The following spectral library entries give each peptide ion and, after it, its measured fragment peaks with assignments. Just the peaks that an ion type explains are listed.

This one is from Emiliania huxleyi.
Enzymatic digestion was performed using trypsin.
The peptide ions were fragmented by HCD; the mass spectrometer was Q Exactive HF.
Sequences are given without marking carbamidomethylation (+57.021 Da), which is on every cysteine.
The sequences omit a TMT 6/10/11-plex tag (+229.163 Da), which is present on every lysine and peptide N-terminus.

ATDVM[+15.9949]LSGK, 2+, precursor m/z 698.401
230.17: 100% [intact tag]
273.21: 21% [a1]
301.21: 34% [b1]
374.26: 4% [a2]
376.28: 13% [y1]
402.25: 13% [b2]
433.30: 23% [y2]
489.29: 3% [a3]
499.27: 4% [b3-H2O]
517.28: 95% [b3]
520.33: 25% [y3]
588.36: 19% [a4]
616.35: 20% [b4]
633.41: 19% [y4]
666.40: 99% [precursor-CH4SO²⁺]
716.45: 22% [y5-CH4SO]
812.47: 6% [b6-CH4SO]
815.52: 22% [y6-CH4SO]
899.50: 5% [b7-CH4SO]
930.54: 6% [y7-CH4SO]
1031.59: 7% [y8-CH4SO]
Confidence in the match: 0.99

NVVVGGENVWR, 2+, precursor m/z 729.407
102.06: 8% [immonium E]
158.09: 8% [y1-NH3]
159.09: 5% [immonium W]
175.12: 17% [y1]
230.17: 100% [intact tag]
316.22: 5% [a1]
344.17: 3% [y2-NH3]
344.21: 19% [b1]
415.29: 8% [a2]
443.28: 19% [b2]
542.35: 13% [b3]
574.31: 4% [y4]
641.42: 4% [b4]
916.46: 3% [y8]
1015.53: 3% [y9]
Confidence in the match: 0.99

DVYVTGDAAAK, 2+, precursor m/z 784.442
136.08: 5% [immonium Y]
230.17: 100% [intact tag]
274.10: 1% [TGD internal]
344.19: 4% [y5-NH3²⁺]
345.20: 64% [b1]
376.28: 32% [y1]
416.27: 23% [a2]
444.27: 30% [b2]
447.31: 20% [y2]
518.35: 9% [y3]
579.33: 8% [a3]
589.39: 23% [y4]
607.33: 30% [b3]
678.40: 3% [a4]
706.40: 7% [b4]
761.44: 4% [y6]
862.49: 8% [y7]
961.55: 5% [y8]
979.49: 12% [b7]
1124.61: 2% [y9]
Confidence in the match: 0.99

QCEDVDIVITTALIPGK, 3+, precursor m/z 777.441
187.11: 3% [DV-CO internal]
197.13: 3% [IT-H2O internal]
215.10: 5% [DV internal]
215.14: 4% [IT internal]
230.17: 48% [intact tag]
265.68: 2% [y3²⁺]
358.23: 3% [b1]
376.28: 39% [y1]
433.30: 12% [y2]
530.35: 100% [y3]
643.43: 9% [y4]
647.30: 2% [b3]
762.33: 9% [b4]
861.39: 3% [b5]
976.43: 39% [b6]
1089.51: 12% [b7]
1188.58: 5% [b8]
Confidence in the match: 0.99

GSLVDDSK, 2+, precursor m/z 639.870
230.17: 100% [intact tag]
259.20: 3% [a1]
287.19: 7% [b1]
346.23: 6% [a2]
374.22: 15% [b2]
376.28: 15% [y1]
459.31: 8% [a3]
463.31: 30% [y2]
469.30: 2% [b3-H2O]
487.31: 13% [b3]
558.38: 3% [a4]
578.34: 9% [y3]
586.38: 6% [b4]
630.87: 2% [precursor-H2O²⁺]
693.36: 3% [y4]
701.40: 8% [b5]
816.43: 10% [b6]
Confidence in the match: 0.99